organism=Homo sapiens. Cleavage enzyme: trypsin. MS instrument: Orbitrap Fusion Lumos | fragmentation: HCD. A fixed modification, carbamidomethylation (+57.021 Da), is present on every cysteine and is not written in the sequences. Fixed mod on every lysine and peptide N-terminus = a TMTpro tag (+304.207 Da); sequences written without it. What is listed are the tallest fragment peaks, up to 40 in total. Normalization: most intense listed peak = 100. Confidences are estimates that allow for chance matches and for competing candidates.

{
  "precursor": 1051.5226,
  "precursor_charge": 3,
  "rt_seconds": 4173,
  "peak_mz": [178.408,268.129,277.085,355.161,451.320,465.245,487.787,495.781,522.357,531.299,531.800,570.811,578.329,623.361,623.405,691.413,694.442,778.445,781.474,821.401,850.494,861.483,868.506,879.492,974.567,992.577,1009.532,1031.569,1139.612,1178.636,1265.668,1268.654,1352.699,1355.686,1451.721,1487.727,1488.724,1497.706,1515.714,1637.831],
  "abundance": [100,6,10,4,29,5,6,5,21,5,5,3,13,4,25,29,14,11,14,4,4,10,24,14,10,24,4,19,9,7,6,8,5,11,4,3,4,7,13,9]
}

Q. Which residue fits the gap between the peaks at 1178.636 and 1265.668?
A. A gap of 87.032 fits serine (S), residue mass 87.032.

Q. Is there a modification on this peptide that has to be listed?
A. Yes. Present: oxidation on M7.

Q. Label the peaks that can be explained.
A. 451.320 -> y1; 522.357 -> y2; 623.405 -> y3; 694.442 -> y4; 781.474 -> y5; 868.506 -> y6; 1031.569 -> y7; 1178.636 -> y8; 1265.668 -> y9; 1352.699 -> y10; 1637.831 -> y13; 465.245 -> b1; 578.329 -> b2; 691.413 -> b3; 778.445 -> b4; 879.492 -> b5; 992.577 -> b6; 1139.612 -> b7; 1268.654 -> b8; 1355.686 -> b9; 1515.714 -> b10; 850.494 -> y6-H2O; 861.483 -> b5-H2O; 974.567 -> b6-H2O; 1451.721 -> b10-CH4SO; 1497.706 -> b10-H2O; 1487.727 -> a10; 277.085 -> internal M(ox)E; 1488.724 -> a10 13C

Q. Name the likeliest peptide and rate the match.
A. CIISTIM(ox)ESCPSTSSFYSSATAK 0.99

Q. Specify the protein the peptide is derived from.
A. E3 ubiquitin-protein ligase HUWE1 (HUWE1, Q7Z6Z7), residues 2181 to 2203.

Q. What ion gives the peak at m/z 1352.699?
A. What appears at m/z 1352.699 is y10, namely the last 10 residues (SSFYSSATAK), charge 1+.

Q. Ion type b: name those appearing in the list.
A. b1, b2, b3, b4, b5, b6, b7, b8, b9 and b10.

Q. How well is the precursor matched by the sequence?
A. The calculated value is m/z 1051.5197, and the resulting error is +2.8 ppm.